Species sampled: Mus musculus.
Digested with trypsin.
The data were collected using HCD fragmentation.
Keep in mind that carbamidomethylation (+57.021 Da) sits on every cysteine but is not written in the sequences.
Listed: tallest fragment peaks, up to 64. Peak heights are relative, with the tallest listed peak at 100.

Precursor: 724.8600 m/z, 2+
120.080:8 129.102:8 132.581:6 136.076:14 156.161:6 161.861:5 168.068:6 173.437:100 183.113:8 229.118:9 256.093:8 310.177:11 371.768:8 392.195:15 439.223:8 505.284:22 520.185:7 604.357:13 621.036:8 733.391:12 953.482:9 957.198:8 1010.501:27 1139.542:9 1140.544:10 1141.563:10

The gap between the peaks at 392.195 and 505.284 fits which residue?
A gap of 113.089 fits leucine or isoleucine (L/I), residue mass 113.084.

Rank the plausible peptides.
1) [Gln->pyro-Glu]-QVVEGGYEVLNMK - confident, 99%

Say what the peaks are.
y3 at 392.195 | y4 at 505.284 | y5 at 604.357 | y6 at 733.391 | y8 at 953.482 | y9 at 1010.501 | y10 at 1139.542 | b3 at 310.177 | b4 at 439.223 | y1-H2O at 129.102 | a2 at 183.113 | int VE at 229.118 | Imm-Y at 136.076 | y10 isotope at 1140.544

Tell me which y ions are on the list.
y3, y4, y5, y6, y8, y9 and y10.

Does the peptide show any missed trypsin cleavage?
No, none.

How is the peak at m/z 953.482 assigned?
The peak at m/z 953.482 is assigned to y8, which represents the last 8 residues (GYEVLNMK), charge 1+.

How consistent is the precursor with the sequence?
The theoretical m/z is 724.8581, which gives an error of +2.6 ppm.